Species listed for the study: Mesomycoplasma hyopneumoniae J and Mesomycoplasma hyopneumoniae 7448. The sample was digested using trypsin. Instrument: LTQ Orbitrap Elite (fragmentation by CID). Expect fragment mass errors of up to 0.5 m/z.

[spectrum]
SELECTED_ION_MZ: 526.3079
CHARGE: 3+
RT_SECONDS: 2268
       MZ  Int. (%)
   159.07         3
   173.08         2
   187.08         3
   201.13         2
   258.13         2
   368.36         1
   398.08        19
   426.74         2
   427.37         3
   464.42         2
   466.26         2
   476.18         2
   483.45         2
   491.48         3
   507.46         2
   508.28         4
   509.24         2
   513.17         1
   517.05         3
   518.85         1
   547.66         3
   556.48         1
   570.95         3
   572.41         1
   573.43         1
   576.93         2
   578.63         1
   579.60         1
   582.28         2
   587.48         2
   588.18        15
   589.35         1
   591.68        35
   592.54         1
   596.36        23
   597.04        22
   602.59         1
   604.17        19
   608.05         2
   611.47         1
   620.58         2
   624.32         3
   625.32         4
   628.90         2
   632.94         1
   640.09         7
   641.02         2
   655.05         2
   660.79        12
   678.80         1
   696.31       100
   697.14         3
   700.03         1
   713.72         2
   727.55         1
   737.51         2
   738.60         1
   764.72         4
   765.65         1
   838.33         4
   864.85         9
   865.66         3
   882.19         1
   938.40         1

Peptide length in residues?
14 residues.

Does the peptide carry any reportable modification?
Negative.

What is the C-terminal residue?
K, lysine.

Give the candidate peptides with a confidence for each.
SVAIIDKIYQDAIK
Match confidence: 0.95

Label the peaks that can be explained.
696.31 → y12 2+
604.17 → y10 2+
660.79 → y11 2+
187.08 → b2
159.07 → a2
737.51 → y6

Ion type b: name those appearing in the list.
b2.

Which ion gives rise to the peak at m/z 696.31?
The ion y12 2+ gives the peak at m/z 696.31; it corresponds to the last 12 residues (AIIDKIYQDAIK), charge 2+.